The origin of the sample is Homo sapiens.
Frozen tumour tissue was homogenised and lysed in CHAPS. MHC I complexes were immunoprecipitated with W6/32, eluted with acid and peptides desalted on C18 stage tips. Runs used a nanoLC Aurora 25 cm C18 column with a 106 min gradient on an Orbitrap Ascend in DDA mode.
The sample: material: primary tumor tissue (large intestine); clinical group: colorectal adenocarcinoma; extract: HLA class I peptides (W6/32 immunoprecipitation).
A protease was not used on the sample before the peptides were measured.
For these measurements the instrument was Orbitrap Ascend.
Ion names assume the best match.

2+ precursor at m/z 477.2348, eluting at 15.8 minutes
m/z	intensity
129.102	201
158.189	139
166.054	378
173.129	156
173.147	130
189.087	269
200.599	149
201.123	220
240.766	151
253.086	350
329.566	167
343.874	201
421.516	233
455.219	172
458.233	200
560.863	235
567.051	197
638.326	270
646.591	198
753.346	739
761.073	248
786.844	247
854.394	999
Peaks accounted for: y(1) = 166.05; a(2) = 173.13; y(2)-CH4SO = 189.09; b(2) = 201.12; y(2) = 253.09; y(7) = 753.35; y(8) = 854.39
Assignment: VTDKSGISM(+15.99)
Estimated confidence: 99%
Theoretical neutral mass: 952.4535 Da
Mass error: +1.6 ppm
Matched intensity: 50%
Order taken from the database: D3-I7